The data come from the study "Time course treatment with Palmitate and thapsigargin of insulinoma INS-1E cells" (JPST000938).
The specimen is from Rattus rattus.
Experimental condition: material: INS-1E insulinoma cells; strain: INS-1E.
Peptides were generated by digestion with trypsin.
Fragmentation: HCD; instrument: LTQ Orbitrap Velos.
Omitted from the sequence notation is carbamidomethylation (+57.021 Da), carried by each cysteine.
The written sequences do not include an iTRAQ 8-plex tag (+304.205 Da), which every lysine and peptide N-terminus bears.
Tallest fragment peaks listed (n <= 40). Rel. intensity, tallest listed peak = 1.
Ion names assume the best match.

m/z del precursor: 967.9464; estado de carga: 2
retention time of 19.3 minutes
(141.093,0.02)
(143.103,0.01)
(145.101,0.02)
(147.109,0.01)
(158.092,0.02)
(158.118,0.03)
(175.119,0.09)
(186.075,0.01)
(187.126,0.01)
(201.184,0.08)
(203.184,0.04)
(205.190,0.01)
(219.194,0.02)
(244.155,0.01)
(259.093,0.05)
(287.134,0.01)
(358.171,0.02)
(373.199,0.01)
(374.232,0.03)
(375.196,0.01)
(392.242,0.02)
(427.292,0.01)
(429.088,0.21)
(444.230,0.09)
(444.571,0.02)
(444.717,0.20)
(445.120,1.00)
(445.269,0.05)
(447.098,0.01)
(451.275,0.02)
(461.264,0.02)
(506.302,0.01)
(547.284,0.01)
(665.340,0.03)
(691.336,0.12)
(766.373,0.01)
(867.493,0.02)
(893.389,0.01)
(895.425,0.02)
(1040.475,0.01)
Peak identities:
y1	175.12
y3	375.20
y5	547.28
y7	691.34
y9	893.39
y10	1040.48
b1	392.24
b4	665.34
b5	766.37
b6	895.43
y1-NH3	158.09
y2-NH3	287.13
y3-NH3	358.17
b2-H2O	461.26
a2	451.28
Best candidate: SSADTEFSDGSTAAER - 0.99
PTMs: only the fixed ones
Formula: C71[13C]7H123N22[15N]O34
Calculated mass: 1933.8808 Da
Precursor error: -1.3 ppm
Matched intensity: 18%
Protein match: 3'-5' RNA helicase YTHDC2 (Ythdc2, A0A8I5ZKH1)
Protein positions: 1205-1220
Observed mass: 1933.878 Da